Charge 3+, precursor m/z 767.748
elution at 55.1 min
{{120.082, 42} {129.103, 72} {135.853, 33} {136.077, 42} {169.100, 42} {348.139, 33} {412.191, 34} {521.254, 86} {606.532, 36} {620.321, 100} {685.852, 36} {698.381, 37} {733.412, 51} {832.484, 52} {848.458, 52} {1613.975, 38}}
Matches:
1. ALADAGLKASDIDEVVLVGGMTR - 0.60
Precursor neutral mass: 2300.222 Da
Marked peaks:
521.254: y_5
620.321: y_6
685.852: b_14²⁺
733.412: y_7
832.484: y_8

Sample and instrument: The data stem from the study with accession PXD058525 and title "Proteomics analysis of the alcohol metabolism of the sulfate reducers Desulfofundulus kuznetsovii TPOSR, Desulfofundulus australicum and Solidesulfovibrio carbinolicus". Conditions of this sample: material: cells; genotype: wild type; treatment: electron donor: methanol; dose: 20 mM; medium: sulfate basal medium with cobalt and vitamin B12; time: mid-exponential phase. The protease here was trypsin. The fragmentation method was HCD, and the measurements were made on Orbitrap Exploris 480.